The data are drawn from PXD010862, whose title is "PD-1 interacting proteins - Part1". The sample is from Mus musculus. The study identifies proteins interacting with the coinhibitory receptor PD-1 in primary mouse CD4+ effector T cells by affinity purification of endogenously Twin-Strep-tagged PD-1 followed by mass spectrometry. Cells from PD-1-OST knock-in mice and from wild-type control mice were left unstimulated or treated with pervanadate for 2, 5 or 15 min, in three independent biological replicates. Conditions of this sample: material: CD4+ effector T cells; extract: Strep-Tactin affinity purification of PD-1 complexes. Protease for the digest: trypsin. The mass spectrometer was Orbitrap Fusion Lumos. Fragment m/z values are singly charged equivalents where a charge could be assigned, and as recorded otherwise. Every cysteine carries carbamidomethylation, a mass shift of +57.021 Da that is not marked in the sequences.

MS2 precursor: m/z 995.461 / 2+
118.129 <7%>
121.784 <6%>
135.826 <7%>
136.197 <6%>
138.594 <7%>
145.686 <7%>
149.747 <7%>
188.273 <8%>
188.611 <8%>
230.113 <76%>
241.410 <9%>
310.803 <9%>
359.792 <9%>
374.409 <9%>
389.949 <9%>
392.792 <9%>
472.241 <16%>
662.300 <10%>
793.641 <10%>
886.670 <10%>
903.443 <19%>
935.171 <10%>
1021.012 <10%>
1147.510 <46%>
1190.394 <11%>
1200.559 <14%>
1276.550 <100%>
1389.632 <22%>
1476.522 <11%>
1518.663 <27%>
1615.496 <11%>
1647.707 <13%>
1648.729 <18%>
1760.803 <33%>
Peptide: TQLEELEDELQAT[Formyl]EDAK - fair
Measured neutral mass: 1988.907 Da
Fragment matches:
m/z 662.30: y6
m/z 903.44: y8
m/z 1147.51: y10
m/z 1276.55: y11
m/z 1389.63: y12
m/z 1518.66: y13
m/z 1647.71: y14
m/z 1760.80: y15
m/z 230.11: b2
m/z 472.24: b4
m/z 1200.56: b10